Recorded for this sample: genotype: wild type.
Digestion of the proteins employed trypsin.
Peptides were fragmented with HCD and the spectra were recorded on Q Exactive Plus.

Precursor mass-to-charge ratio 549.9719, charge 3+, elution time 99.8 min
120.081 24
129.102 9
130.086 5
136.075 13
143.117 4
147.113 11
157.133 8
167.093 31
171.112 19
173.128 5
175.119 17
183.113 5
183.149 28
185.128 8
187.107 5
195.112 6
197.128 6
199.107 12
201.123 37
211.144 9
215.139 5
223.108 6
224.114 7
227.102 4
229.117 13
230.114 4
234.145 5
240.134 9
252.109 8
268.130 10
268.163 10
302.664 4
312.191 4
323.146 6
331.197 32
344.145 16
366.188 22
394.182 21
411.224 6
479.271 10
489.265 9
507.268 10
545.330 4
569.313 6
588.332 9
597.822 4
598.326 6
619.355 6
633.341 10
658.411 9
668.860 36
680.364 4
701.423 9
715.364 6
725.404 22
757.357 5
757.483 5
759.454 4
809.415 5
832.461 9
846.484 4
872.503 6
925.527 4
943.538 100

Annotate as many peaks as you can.
175.119 → y1
759.454 → y6
846.484 → y7
943.538 → y8
569.313 → y9++
597.822 → y10++
633.341 → y11++
668.860 → y12++
725.404 → y13++
199.107 → b2
312.191 → b3
925.527 → y8-H2O
171.112 → a2
323.146 → internal AGH[Carbamidomethyl]
394.182 → internal AAGH[Carbamidomethyl]
598.326 → y10++ iso1

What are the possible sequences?
TPIAAGH[Carbamidomethyl]PSMNLLLR (prob. 0.90)

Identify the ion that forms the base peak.
mz=943.538; ion=y8; description=the last 8 residues (PSMNLLLR), charge 1+